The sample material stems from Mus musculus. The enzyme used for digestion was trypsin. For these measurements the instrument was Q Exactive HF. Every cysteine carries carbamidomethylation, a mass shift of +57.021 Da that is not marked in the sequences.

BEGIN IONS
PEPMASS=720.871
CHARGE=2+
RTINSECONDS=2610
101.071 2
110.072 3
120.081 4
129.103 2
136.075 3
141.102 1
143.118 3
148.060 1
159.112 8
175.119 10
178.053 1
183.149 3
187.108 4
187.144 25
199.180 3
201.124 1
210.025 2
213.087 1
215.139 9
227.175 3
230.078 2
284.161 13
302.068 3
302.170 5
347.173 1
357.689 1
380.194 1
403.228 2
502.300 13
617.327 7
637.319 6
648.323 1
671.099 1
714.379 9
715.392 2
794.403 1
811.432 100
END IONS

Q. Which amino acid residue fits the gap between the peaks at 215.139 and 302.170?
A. Peak-to-peak difference 87.031; matches serine (S), residue mass 87.032.

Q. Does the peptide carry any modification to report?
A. No, none to report.

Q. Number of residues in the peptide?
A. 13 amino acid residues.

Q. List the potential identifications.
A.
1. TLSVNDPPDVLDR (confidence 99%)

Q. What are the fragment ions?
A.
159.112 → int. SV-28
175.119 → y1
187.108 → int. SV
187.144 → a2
201.124 → int. LS
213.087 → int. DP
215.139 → b2
230.078 → int. ND
284.161 → b3-18
302.170 → b3
357.689 → y6^2+
403.228 → y3
502.300 → y4
617.327 → y5
637.319 → int. PPDVLD
714.379 → y6
794.403 → y7-17
811.432 → y7